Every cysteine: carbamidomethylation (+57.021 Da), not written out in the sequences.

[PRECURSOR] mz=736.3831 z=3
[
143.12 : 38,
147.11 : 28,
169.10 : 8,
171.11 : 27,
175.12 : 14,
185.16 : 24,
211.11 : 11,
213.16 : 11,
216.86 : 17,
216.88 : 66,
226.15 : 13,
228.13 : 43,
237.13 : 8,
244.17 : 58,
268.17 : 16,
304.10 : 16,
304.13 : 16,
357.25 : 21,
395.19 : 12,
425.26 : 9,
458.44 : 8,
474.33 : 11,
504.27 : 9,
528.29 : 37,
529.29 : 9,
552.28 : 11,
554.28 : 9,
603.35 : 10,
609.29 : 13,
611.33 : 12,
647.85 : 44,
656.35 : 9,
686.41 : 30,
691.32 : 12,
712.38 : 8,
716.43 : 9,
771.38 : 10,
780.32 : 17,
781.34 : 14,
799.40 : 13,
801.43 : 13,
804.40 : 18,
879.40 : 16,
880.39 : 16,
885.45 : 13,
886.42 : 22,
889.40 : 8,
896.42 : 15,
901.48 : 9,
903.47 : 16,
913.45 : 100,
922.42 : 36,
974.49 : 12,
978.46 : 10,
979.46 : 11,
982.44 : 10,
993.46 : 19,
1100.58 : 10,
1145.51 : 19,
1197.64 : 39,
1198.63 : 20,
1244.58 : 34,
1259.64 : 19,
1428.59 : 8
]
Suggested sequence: RVNSAPSSNPPAEVDPDTILK (0.99)
Monoisotopic mass: 2206.1230 Da
Matched intensity: 34%
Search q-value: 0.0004
Organism: Bos taurus
Observed mass: 2206.127 Da
What each peak is: 913.45 b(9), 647.85 y(12)++, 1197.64 y(11), 528.29 b(5), 686.41 y(6), 147.11 y(1), 993.46 b(10)-NH3, 896.42 b(9)-NH3, 885.45 a(9), 801.43 y(7), 609.29 PPAEVD internal, 799.40 b(8), 974.49 b(19)++, 395.19 PPAE internal, 474.33 y(4), 1100.58 y(10), 554.28 b(11)++, 712.38 b(7)

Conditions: Sample species: Bos taurus. The sample: material: anterior pituitary; treatment: high plane of nutrition; time: 21 weeks of age. Digestion: trypsin. MS/MS on Q Exactive HF, fragmentation by HCD.